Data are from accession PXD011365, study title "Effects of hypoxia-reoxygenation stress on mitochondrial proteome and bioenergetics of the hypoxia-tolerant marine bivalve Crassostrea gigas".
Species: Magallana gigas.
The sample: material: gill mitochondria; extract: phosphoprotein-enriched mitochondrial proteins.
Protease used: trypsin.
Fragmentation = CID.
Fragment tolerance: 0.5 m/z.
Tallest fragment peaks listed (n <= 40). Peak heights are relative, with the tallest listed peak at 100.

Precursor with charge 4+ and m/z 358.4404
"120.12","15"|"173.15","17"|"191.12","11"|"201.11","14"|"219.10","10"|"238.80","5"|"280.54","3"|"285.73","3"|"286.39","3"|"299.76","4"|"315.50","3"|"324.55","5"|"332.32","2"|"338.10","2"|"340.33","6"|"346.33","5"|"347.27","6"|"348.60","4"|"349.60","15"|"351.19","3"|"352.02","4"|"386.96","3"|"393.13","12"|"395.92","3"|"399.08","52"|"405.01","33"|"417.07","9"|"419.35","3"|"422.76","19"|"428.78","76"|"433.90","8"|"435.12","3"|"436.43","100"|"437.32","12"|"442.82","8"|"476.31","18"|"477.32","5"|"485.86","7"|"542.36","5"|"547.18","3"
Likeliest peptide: FAELHGQTAGSGKK (near certain)
Formula: C62H99N19O20
Monoisotopic mass: 1429.7314 Da
Cleavages seen: 8 of 13
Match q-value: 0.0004
Neutral mass: 1429.732 Da
Order not fixed by the main ion series: E3-L4, G6-T8, G12-K14
Fragment ions: 332.32: y3 +GKK, 419.35: y4 +S, 476.31: y5 +G, 547.18: y6 +A, 417.07: y9 2+ +GQT, 485.86: y10 2+ +H, 405.01: y12 3+ +EL, 428.78: y13 3+ +A, 219.10: b2 +FA, 442.82: b8 2+, 201.11: b2-H2O, 433.90: b8-H2O 2+, 191.12: a2, 120.12: F immonium, 477.32: y5 M+1